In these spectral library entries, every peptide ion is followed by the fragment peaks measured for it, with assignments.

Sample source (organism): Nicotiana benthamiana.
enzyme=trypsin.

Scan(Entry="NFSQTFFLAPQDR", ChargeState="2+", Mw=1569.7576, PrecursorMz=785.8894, mz_array=[515.256, 846.451, 699.377, 586.293, 1094.562, 993.515, 855.369, 777.382, 985.470, 848.468, 742.312, 1309.632, 776.880, 1056.522, 596.324, 753.321, 560.249, 747.832, 795.406, 768.870, 759.858, 725.356, 561.262, 708.295, 349.166, 544.219, 262.115, 663.293, 473.244, 237.120, 733.858, 588.300, 706.361, 499.239, 854.394, 727.150, 492.224, 725.326, 995.514, 635.286, 566.255, 1410.662, 684.316, 522.269, 363.167, 649.611, 758.093, 996.247, 690.319, 838.338, 779.357, 303.148, 1094.726, 459.192, 849.434, 1292.621, 725.305, 820.723, 1115.550, 456.172, 578.250, 679.269, 737.372, 828.442, 1223.628, 646.310, 1022.458, 409.184, 593.238, 611.279, 1005.448, 392.195, 775.176, 782.352, 1056.467, 273.122, 696.565, 474.189, 663.366, 959.387, 561.232, 548.465, 510.268, 770.245, 619.576, 1133.542, 701.813, 837.359, 580.303, 679.314, 1077.558, 847.399, 629.267, 968.451, 1291.671, 958.461, 707.315, 1118.358, 1222.621, 504.638], intensity_array=[100, 63, 49, 29, 20, 18, 16, 16, 11, 10, 10, 10, 9, 8, 7, 7, 7, 7, 7, 7, 7, 7, 7, 7, 7, 6, 6, 6, 6, 6, 6, 6, 6, 6, 6, 6, 5, 5, 5, 5, 5, 5, 5, 5, 5, 5, 5, 5, 5, 5, 5, 5, 4, 4, 4, 4, 4, 4, 4, 4, 4, 4, 4, 4, 4, 4, 4, 4, 4, 4, 4, 4, 4, 4, 4, 4, 4, 4, 4, 4, 4, 3, 3, 3, 3, 3, 3, 3, 3, 3, 3, 3, 3, 3, 3, 3, 3, 3, 3, 3], label=["y4", "y7", "y6", "y5", "y9", "y8", "b7-NH3", "p-NH3 2+", "b8", "", "", "y11", "p-H2O 2+", "b9", "", "", "b5-H2O", "", "", "", "", "", "", "b6-NH3", "", "", "b2", "", "", "", "", "", "", "", "b7-H2O", "", "", "b6", "", "", "", "", "", "", "int. FSQ", "", "", "", "", "", "", "", "", "b4-H2O", "", "y11-NH3", "", "", "", "", "b5", "", "", "y7-H2O", "y10 13C", "", "", "", "", "", "", "", "", "", "", "y2-NH3", "", "", "", "", "b5-NH3", "", "", "", "", "", "", "", "", "", "", "", "", "b8-NH3", "", "", "b6-H2O", "", "y10", ""])
Match confidence: confident, 99%

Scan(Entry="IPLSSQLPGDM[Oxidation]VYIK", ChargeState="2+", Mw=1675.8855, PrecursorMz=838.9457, mz_array=[1676.887, 938.459, 739.434, 782.406, 874.452, 626.348, 750.407, 773.904, 808.459, 711.433, 767.901, 238.968, 1051.547, 795.381, 322.150, 598.349, 469.738, 732.853, 677.306, 940.472, 571.273, 608.341, 685.828, 830.455, 806.949, 530.292, 296.192, 453.269, 387.189, 939.345, 629.630, 835.465, 722.426, 886.461, 393.243, 820.944, 411.256, 623.751, 748.370, 707.834, 1193.585, 418.240, 530.306, 733.888, 423.021, 1106.568, 704.292, 424.261, 525.313, 526.226, 527.566, 781.380, 579.261, 657.759, 1101.520, 939.446, 1069.549, 609.324, 1352.730, 613.507, 988.552, 1052.534, 580.883, 1179.592, 1143.552, 647.723, 681.272, 1155.574, 472.720, 656.731, 581.331, 476.220, 628.363, 380.191, 538.675, 969.548, 629.393, 1254.619, 778.435, 939.475, 1125.554, 1266.645, 658.341, 703.707, 764.368, 814.459, 585.726, 691.772, 1468.812, 426.810, 1098.583, 1219.652, 605.356, 519.302, 868.424, 922.485, 843.399, 612.361, 1235.549], intensity_array=[100, 35, 30, 25, 16, 15, 13, 13, 12, 10, 9, 8, 8, 8, 7, 7, 7, 7, 7, 7, 7, 7, 7, 7, 6, 6, 6, 6, 6, 6, 6, 6, 6, 5, 5, 5, 5, 5, 5, 5, 5, 5, 5, 5, 5, 5, 4, 4, 4, 4, 4, 4, 4, 4, 4, 4, 4, 4, 4, 4, 4, 4, 4, 4, 4, 4, 4, 4, 3, 3, 3, 3, 3, 3, 3, 3, 3, 3, 3, 3, 3, 3, 3, 3, 3, 3, 3, 2, 2, 2, 2, 2, 2, 2, 2, 1, 1, 1, 1], label=["p", "y8", "b7", "y14 2+", "", "b6", "y14-CH4SO 2+", "y14-NH3 2+", "", "", "", "", "y9", "", "", "", "y8 2+", "", "", "", "", "b6-H2O", "", "", "p-CH4SO 2+", "", "", "", "", "", "", "", "", "", "b4-H2O", "", "b4", "", "", "", "", "", "", "y13 2+", "", "", "", "", "", "", "", "", "", "", "", "", "", "b6-NH3", "", "", "", "", "", "y10", "", "", "", "b11", "", "", "", "", "", "", "", "", "", "b12", "", "", "", "y11", "", "", "", "", "", "", "", "", "", "", "", "", "", "", "", "", ""])
Match confidence: confident, 98%

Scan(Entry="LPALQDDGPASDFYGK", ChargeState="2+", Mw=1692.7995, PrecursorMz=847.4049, mz_array=[1693.808, 1580.715, 367.194, 1056.459, 1180.549, 1173.482, 367.267, 1181.532, 403.167, 1299.547, 441.273, 499.201, 650.783, 550.280, 506.304, 716.323, 567.221, 612.280, 741.836, 838.406, 810.399, 494.220, 639.356, 799.486, 754.384, 758.683, 652.277, 631.574, 1158.471, 426.271, 667.353, 530.223, 630.329, 317.122, 943.425, 677.515, 782.401, 304.108, 395.261, 775.368, 348.190, 514.272, 569.251, 537.241, 411.176, 614.318, 827.419, 653.258, 428.180, 398.139, 563.266, 1182.469, 609.358, 414.297, 680.349, 496.318, 1039.452, 1182.556, 410.232, 603.317, 638.356, 594.358, 282.182, 626.372, 923.417, 656.235, 995.433, 1171.488, 852.423, 628.501, 953.526, 1572.656, 658.224, 1413.625, 523.327, 711.322, 700.292, 717.299, 837.427, 864.408, 1098.442, 474.234, 728.335, 885.398, 944.460, 980.493, 584.302, 629.282, 640.294, 1283.516, 1328.596, 1320.611], intensity_array=[100, 23, 7, 4, 4, 4, 4, 4, 3, 3, 3, 3, 3, 3, 3, 3, 3, 3, 3, 3, 2, 2, 2, 2, 2, 2, 2, 2, 2, 2, 2, 2, 2, 2, 2, 2, 2, 2, 2, 2, 2, 2, 2, 2, 2, 2, 2, 2, 2, 2, 2, 2, 2, 2, 2, 2, 2, 2, 1, 1, 1, 1, 1, 1, 1, 1, 1, 1, 1, 1, 1, 1, 1, 1, 1, 1, 1, 1, 1, 1, 1, 1, 1, 1, 1, 1, 1, 1, 1, 1, 1, 1], label=["p", "y15", "y3", "y10", "b12", "", "a4", "", "", "y12", "", "", "", "", "b5-NH3", "y6", "", "", "", "p-H2O 2+", "b8", "", "", "", "", "", "", "", "", "", "", "", "", "", "", "", "a8", "", "b4", "", "", "y4", "", "", "", "", "", "", "", "", "", "", "", "", "", "", "y10-NH3", "", "", "", "b6", "", "b3", "", "y9-H2O", "", "", "y11", "", "", "", "", "", "", "b5", "", "", "", "", "", "", "", "", "", "", "", "", "y5", "int. PALQDD", "", "", ""])
Match confidence: confident, 99%